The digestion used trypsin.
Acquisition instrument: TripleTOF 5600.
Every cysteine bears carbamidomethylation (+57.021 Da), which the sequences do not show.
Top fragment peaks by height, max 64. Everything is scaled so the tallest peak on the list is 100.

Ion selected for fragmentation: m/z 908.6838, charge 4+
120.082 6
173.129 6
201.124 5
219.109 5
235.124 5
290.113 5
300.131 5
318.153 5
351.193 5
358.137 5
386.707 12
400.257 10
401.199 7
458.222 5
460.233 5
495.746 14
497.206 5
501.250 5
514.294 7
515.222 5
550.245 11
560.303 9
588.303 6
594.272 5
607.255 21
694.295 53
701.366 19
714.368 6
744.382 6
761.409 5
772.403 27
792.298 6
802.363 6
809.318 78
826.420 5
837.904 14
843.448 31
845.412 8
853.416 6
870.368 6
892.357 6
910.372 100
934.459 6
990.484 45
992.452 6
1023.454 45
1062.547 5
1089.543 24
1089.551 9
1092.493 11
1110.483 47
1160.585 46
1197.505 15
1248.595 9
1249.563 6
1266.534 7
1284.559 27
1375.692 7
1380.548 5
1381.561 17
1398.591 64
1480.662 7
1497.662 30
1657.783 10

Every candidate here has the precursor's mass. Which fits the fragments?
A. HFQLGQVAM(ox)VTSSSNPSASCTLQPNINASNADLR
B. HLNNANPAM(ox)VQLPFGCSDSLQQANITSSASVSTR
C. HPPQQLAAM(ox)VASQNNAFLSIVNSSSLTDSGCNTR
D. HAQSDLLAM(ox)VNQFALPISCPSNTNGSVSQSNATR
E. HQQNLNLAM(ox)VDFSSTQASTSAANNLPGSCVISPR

Final answer: C, HPPQQLAAM(ox)VASQNNAFLSIVNSSSLTDSGCNTR. Compare the matched b and y ions: 1 for A, 0 for B, 23 for C, 0 for D and 1 for E.

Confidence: 99%
Labelled peaks: imm(F) at 120.082, int(LS-CO) at 173.129, int(LS) at 201.124, int(NNA) at 300.131, b6^2 at 351.193, b7^2 at 386.707, b4 at 460.233, b9^2 at 495.746, y4 at 550.245, y5 at 607.255, y6 at 694.295, b6 at 701.366, b7 at 772.403, y7-NH3 at 792.298, y7 at 809.318, b8-NH3 at 826.420, b16^2 at 837.904, b8 at 843.448, y8-H2O at 892.357, y8 at 910.372, b9 at 990.484, y9 at 1023.454, b10 at 1089.551, y10-H2O at 1092.493, y10 at 1110.483, b11 at 1160.585, y11 at 1197.505, y12-H2O at 1266.534, y12 at 1284.559, b13 at 1375.692, y13-NH3 at 1381.561, y13 at 1398.591, y14-NH3 at 1480.662, y14 at 1497.662, b16-NH3 at 1657.783